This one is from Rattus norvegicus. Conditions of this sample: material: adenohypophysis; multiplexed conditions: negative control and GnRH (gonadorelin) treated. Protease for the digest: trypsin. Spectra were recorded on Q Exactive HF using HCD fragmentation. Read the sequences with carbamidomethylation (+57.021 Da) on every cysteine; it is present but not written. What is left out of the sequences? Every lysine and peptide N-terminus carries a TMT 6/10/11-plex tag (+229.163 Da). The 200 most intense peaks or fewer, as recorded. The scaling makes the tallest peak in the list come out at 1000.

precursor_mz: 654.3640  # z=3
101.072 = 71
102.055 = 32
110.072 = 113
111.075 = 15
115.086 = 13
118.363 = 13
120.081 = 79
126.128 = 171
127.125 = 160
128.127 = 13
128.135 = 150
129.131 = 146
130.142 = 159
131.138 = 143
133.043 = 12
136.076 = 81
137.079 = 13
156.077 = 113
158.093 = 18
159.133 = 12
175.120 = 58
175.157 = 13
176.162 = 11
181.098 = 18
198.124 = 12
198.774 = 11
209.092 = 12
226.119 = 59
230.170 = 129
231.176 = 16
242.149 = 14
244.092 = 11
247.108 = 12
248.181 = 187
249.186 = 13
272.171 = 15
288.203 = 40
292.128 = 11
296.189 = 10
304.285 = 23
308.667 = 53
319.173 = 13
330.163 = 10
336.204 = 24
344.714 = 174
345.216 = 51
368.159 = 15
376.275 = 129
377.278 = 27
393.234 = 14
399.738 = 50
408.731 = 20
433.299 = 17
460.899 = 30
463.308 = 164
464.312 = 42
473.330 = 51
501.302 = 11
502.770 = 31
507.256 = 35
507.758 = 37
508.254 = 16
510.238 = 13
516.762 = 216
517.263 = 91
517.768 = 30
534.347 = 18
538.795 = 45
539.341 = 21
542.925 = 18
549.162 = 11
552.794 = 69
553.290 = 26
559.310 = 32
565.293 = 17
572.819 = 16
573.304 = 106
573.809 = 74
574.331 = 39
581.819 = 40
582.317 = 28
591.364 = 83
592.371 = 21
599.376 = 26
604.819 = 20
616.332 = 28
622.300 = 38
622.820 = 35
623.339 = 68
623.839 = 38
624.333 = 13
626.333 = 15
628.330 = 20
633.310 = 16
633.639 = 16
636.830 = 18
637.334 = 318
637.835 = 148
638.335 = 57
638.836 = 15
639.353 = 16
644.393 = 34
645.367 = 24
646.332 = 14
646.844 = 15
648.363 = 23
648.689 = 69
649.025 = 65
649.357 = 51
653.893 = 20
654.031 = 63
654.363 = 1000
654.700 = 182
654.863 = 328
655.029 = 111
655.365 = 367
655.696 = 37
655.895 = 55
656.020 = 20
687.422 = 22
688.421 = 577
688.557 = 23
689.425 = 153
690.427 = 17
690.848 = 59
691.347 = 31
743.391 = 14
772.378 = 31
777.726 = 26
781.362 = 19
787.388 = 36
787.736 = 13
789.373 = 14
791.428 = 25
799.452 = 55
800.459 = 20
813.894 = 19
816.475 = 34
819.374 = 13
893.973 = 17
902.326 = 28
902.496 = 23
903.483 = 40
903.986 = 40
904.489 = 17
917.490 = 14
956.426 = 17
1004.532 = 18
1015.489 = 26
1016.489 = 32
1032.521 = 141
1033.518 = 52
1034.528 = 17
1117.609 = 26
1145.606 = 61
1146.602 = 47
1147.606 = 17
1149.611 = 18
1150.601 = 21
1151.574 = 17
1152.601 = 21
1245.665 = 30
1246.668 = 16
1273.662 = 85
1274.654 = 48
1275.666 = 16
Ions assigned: 376.275 y1+ +K | 463.308 y2+ +S | 591.364 y3+ +Q | 296.189 y3++ | 688.421 y4+ +P | 344.714 y4++ | 816.475 y5+ +Q | 501.302 b2+ +RD | 616.332 b3+ +D | 308.667 b3++ | 408.731 b5++ +LS | 903.483 b6+ +S | 1032.521 b7+ +E | 516.762 b7++ | 1145.606 b8+ +I | 573.304 b8++ | 1273.662 b9+ +Q | 637.334 b9++ | 574.331 y3-NH3+ | 336.204 y4-NH3++ | 799.452 y5-NH3+ | 399.738 y5-H2O++ | 242.149 b2-H2O++ | 1015.489 b7-NH3+ | 507.758 b7-H2O++ | 628.330 b9-H2O++ | 1117.609 a8+ | 1245.665 a9+ | 648.363 precursor-H2O+++ | 648.689 precursor-NH3+++ | 654.363 precursor+++ | 198.124 int(QP-CO) | 226.119 int(QP) | 101.072 immonium Q | 102.055 immonium E | 230.170 tag ion | 126.128 reporter | 127.125 reporter | 128.127 reporter | 128.135 reporter | 129.131 reporter | 130.142 reporter | 131.138 reporter | 231.176 tag ion iso1 | 345.216 y4++ iso1 | 377.278 y1+ iso1 | 464.312 y2+ iso1 | 517.263 b7++ iso1 | 517.768 b7++ iso2 | 573.809 b8++ iso1 | 592.371 y3+ iso1 | 637.835 b9++ iso1 | 638.335 b9++ iso2 | 638.836 b9++ iso3 | 649.025 precursor-NH3+++ iso1 | 649.357 precursor-NH3+++ iso2 | 654.700 precursor+++ iso1 | 655.029 precursor+++ iso2 | 689.425 y4+ iso1 | 690.427 y4+ iso2 | 800.459 y5-NH3+ iso1 | 904.489 b6+ iso1 | 1016.489 b7-NH3+ iso1 | 1033.518 b7+ iso1 | 1034.528 b7+ iso2 | 1146.602 b8+ iso1 | 1147.606 b8+ iso2 | 1246.668 a9+ iso1
Match: RDDLSSEIQPQSK, secure
Modifications: only the fixed ones
Formula: C77[13C]8H143N21[15N]2O29
Theoretical neutral mass: 1960.0631 Da
Mass error: +3.6 ppm
Explained intensity: 65%
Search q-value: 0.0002
Residues the ladder does not order: R1-D2, L4-S5